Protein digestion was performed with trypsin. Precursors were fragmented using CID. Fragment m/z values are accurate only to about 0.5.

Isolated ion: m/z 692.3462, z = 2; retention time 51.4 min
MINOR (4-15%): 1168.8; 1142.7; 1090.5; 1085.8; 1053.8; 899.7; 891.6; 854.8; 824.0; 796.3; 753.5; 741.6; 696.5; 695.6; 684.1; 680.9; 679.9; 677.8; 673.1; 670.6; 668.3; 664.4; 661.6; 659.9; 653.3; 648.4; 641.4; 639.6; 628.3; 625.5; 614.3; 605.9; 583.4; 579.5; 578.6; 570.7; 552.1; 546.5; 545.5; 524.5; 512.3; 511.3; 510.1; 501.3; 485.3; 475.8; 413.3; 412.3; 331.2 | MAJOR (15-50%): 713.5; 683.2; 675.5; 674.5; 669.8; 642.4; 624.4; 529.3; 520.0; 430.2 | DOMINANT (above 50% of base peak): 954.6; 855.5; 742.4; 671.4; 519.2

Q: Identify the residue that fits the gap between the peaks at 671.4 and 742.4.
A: The distance between the peaks is 71.0, which fits the residue mass of alanine (A), 71.0.

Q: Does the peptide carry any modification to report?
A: Yes (a heavy SILAC label on K14).

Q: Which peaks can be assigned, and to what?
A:
| m/z | ion |
|---|---|
| 485.3 | y5 |
| 614.3 | y6 |
| 671.4 | y7 |
| 742.4 | y8 |
| 855.5 | y9 |
| 954.6 | y10 |
| 1168.8 | y12 |
| 331.2 | b3 |
| 430.2 | b4 |
| 529.3 | b5 |
| 642.4 | b6 |
| 713.5 | b7 |
| 899.7 | b9 |
| 1142.7 | b12 |
| 653.3 | y7-H2O |
| 412.3 | b4-H2O |
| 413.3 | b4-NH3 |
| 511.3 | b5-H2O |
| 624.4 | b6-H2O |
| 696.5 | b7-NH3 |
| 753.5 | b8-NH3 |
| 501.3 | a5 |
| 683.2 | precursor-H2O++ |

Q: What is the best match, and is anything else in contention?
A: NTDVVIAGEDAGSK[Label:13C(6)15N(2)] (prob. 0.99)

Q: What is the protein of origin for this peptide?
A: DNA ligase (ligA, A6QID2), residues 628 to 641.

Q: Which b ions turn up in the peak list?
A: b3, b4, b5, b6, b7, b9 and b12.

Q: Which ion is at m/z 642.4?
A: The peak at m/z 642.4 is the ion b6, which here means the first 6 residues (NTDVVI), charge 1+.

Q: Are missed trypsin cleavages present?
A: Count: 0.